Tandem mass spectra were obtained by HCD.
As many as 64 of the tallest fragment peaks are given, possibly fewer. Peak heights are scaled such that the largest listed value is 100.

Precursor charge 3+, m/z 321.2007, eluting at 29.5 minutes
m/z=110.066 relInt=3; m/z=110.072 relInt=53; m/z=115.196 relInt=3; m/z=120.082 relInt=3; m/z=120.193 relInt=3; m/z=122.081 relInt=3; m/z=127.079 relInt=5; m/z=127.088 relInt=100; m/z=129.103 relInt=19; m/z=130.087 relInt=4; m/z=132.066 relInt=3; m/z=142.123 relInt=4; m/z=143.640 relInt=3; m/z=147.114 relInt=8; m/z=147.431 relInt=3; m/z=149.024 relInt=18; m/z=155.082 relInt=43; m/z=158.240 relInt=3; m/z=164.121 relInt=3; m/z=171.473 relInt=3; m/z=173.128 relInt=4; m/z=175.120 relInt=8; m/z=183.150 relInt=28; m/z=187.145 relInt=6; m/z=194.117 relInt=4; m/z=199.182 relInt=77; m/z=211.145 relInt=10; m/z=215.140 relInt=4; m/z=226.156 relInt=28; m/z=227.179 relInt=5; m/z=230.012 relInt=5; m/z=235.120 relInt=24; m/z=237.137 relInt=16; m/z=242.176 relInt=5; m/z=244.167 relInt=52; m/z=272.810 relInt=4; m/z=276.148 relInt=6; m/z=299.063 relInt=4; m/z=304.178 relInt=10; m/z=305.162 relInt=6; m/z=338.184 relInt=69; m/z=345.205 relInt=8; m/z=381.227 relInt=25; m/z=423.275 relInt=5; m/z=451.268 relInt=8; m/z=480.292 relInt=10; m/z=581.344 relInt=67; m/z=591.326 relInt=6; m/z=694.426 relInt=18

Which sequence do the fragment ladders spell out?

Taking the precursor at m/z 321.2007 with its charge of 3+, we get a neutral mass of 960.580 Da.

The y-ion series, read from the C-terminus, with a start of 19.018 (water plus a proton):
y1 147.114: +128.096 = K
y2 244.167: +97.053 = P
y3 381.227: +137.060 = H
y4 480.292: +99.065 = V
y5 581.344: +101.052 = T
y6 694.426: +113.082 = L/I
Step from the final y ion to the whole peptide (MH+): 267.16 = a stretch of undetermined residues

Putting the steps together: (267.16 Da)LTVHPK. This is not a full sequence. Mass does not tell L from I, so L stands for either.

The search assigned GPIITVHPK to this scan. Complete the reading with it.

- GPI: calculated 267.158, observed 267.16
Calculated mass 960.576 Da; observed 960.580 Da.

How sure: very high, 99%
Labelled peaks:
- 147.11: y1 +K
- 244.17: y2 +P
- 381.23: y3 +H
- 480.29: y4 +V
- 581.34: y5 +T
- 694.43: y6 +I
- 155.08: b2 +GP
- 129.10: y1-H2O
- 130.09: y1-NH3
- 226.16: y2-H2O
- 127.09: a2
- 183.15: PI-CO internal
- 187.15: IT-CO internal
- 199.18: II-CO internal
- 211.15: PI internal
- 215.14: IT internal
- 227.18: II internal
- 235.12: HP internal
- 237.14: VH internal
- 338.18: TVH internal
- 451.27: ITVH internal
- 110.07: immonium H